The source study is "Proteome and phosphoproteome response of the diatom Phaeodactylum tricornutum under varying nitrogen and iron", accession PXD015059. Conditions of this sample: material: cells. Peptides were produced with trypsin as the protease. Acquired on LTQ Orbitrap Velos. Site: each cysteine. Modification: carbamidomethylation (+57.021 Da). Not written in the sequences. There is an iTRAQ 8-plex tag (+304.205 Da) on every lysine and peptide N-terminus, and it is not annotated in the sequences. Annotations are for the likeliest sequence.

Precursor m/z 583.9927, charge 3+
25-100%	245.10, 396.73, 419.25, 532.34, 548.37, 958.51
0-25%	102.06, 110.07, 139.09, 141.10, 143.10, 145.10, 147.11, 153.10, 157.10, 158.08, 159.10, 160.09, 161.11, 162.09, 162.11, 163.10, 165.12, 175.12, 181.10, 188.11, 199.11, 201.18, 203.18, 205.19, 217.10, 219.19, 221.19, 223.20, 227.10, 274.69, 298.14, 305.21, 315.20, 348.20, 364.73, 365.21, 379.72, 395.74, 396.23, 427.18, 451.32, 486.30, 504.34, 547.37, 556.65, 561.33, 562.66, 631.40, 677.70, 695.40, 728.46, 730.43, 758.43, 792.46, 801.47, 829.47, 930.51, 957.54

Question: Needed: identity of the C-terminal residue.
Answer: K = lysine.

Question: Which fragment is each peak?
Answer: y1 +K (451.32), y2 +P (548.37), y2^2 (274.69), y3 +M[Oxidation] (695.40), y3^2 (348.20), y4 +P (792.46), y4^2 (396.73), b1 +N (419.25), b2 +L (532.34), b4 +PE (758.43), b5 +A (829.47), b6 +E (958.51), y3-CH4SO (631.40), y4-CH4SO (728.46), y4-CH4SO^2 (364.73), a2 (504.34), a5 (801.47), a6 (930.51), parent-CH4SO^3 (562.66), int PE-CO (199.11), int PM[Oxidation]-CO (217.10), int PE (227.10), int PM[Oxidation] (245.10), int PEA (298.14), int PEAE (427.18), immonium E (102.06), intact tag (305.21)

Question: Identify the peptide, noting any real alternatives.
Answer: NLPEAEPM[Oxidation]PK
Certainty: confident, 99%

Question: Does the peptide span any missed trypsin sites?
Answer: None.